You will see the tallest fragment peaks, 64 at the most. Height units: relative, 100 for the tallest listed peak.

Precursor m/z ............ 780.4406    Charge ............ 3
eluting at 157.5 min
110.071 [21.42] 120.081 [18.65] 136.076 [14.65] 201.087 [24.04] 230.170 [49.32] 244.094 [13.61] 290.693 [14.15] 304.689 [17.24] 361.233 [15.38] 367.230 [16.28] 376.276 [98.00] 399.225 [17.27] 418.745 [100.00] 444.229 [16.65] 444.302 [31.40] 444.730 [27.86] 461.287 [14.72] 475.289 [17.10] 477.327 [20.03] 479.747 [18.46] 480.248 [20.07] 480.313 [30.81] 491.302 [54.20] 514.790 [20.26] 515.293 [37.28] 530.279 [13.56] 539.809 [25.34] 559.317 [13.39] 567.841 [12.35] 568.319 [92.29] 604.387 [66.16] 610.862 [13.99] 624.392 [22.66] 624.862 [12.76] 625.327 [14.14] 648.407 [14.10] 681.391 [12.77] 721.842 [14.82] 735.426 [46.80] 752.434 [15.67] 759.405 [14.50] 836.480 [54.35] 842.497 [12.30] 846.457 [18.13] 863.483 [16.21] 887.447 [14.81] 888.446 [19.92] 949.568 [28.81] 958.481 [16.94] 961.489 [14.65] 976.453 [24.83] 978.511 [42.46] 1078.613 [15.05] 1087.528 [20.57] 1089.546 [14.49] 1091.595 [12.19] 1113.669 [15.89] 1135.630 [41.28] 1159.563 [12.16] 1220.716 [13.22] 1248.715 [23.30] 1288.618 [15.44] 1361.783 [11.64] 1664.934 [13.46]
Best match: (+229.16)-HLQIDIEGLIDQMIDK(+229.16) (99%)
Formula: C98[13C]8H177N23[15N]2O31S | Cleavages seen: 15 of 15 | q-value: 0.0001 | Neutral mass: 2338.300 Da
Peaks accounted for:
- y1, 376.276
- y2, 491.302
- y3, 604.387
- y4, 735.426
- y5, 863.483
- y6, 978.511
- y7, 1091.595
- b1, 367.230
- b2, 480.313
- b3^2, 304.689
- b4^2, 361.233
- b5, 836.480
- b5^2, 418.745
- b6, 949.568
- b6^2, 475.289
- b7, 1078.613
- b7^2, 539.809
- b8, 1135.630
- b8^2, 568.319
- b9, 1248.715
- b9^2, 624.862
- y5-NH3, 846.457
- y6-NH3, 961.489
- b8-H2O^2, 559.317
- a9, 1220.716
- int DQ, 244.094
- int GLID, 399.225
- imm H, 110.071
- intact tag, 230.170

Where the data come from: The sample material stems from Felis catus. Sample conditions: material: kidney medulla. The peptides result from digestion with trypsin. The experiment used Orbitrap Fusion Lumos as its mass spectrometer.